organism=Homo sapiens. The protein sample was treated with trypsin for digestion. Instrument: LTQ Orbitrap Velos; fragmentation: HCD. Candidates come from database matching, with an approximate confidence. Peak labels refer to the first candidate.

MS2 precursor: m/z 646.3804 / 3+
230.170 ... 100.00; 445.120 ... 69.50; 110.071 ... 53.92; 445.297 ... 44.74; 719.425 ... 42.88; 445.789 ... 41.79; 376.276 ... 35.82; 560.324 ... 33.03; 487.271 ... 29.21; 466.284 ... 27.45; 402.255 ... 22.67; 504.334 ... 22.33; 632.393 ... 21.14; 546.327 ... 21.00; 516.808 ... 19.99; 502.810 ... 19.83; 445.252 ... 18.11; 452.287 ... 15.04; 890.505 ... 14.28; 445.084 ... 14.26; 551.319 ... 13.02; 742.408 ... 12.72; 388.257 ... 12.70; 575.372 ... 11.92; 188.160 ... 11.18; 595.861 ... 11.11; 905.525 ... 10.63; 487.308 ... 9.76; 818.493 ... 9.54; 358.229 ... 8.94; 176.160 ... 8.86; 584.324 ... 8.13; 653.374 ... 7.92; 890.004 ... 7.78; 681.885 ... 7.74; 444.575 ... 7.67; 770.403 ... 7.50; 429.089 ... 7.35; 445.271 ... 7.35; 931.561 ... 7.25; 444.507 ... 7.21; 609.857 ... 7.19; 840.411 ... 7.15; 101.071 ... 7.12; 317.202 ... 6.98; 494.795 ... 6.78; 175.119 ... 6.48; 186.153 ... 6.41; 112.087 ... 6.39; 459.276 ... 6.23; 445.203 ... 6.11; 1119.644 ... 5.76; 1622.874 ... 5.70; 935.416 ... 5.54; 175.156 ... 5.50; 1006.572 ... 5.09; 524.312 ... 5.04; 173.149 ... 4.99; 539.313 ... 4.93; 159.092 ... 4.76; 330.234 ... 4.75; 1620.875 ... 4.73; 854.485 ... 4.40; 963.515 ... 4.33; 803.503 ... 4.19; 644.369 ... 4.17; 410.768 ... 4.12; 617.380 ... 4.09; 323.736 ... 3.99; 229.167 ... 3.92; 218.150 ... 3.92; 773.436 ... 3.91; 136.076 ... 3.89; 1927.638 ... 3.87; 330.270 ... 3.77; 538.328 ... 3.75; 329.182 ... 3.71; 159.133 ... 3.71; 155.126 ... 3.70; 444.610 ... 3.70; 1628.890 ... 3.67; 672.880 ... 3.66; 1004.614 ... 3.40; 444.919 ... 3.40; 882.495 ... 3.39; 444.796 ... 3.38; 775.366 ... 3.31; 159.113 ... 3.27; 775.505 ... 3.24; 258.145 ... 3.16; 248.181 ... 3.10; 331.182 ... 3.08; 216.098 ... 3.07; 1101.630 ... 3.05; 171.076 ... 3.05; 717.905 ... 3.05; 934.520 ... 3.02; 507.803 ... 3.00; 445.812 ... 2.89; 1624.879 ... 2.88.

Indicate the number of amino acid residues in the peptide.
Residue count: 12.

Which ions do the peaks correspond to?
y1 at 376.276; y2 at 504.334; y3 at 575.372; y4 at 632.393; y5 at 719.425; y6 at 818.493; y7 at 905.525; y8 at 1006.572; b1 at 317.202; b3 at 803.503; b3(2+) at 402.255; b4 at 931.561; b4(2+) at 466.284; b5(2+) at 516.808; b6 at 1119.644; b6(2+) at 560.324; b7(2+) at 609.857; b8(2+) at 653.374; b9(2+) at 681.885; y2-17 at 487.308; b5-18(2+) at 507.803; b6-18 at 1101.630; b6-18(2+) at 551.319; b8-18(2+) at 644.369; b9-18(2+) at 672.880; a3 at 775.505; SGA internal at 216.098; imm. Q at 101.071; tag ion at 230.170

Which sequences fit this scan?
(+229.16)-SK(+229.16)EQTSVSGAQK(+229.16)
Estimated confidence: 99%

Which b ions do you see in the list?
b1, b3, b4, b5, b6, b7, b8 and b9.